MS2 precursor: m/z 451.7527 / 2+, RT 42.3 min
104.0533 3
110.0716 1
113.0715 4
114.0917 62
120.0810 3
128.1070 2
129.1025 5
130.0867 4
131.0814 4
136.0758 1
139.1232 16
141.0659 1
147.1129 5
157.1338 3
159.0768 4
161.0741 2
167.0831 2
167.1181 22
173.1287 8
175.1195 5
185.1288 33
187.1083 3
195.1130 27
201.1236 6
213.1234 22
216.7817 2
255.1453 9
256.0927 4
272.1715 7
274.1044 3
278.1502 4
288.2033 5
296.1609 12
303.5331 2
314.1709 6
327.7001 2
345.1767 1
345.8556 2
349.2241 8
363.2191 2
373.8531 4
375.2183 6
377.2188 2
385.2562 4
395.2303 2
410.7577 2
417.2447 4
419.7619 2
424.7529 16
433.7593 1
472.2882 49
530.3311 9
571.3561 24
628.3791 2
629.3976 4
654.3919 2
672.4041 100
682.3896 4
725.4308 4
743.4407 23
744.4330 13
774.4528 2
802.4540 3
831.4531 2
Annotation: {"175.1195": "y1 +R", "288.2033": "y2 +I", "417.2447": "y3 +E", "530.3311": "y4 +L", "629.3976": "y5 +V", "744.4330": "y6 +D", "831.4531": "y7 +S", "159.0768": "b2 +AS", "274.1044": "b3 +D", "141.0659": "b2-H2O", "256.0927": "b3-H2O", "131.0814": "a2"}
Candidate peptides:
  ASDVLEIR | probable, 90%
Modified residues: none
Elemental formula: C38H67N11O14
Calculated mass: 901.4869 Da
Intensity explained: 10%
Bonds covered: 7 of 7
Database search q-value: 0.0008
Order not shown by the fragments: none

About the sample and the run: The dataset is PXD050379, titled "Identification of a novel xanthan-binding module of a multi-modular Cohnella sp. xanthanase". The sample was sourced from Cohnella sp. Recorded for this sample: strain: 56 VKM B-36720; genome: JAZDQE000000000; material: culture supernatant (secretome); extract: in-gel tryptic digest. Proteins were cut into peptides with trypsin. Instrument: Q Exactive HF (fragmentation by HCD).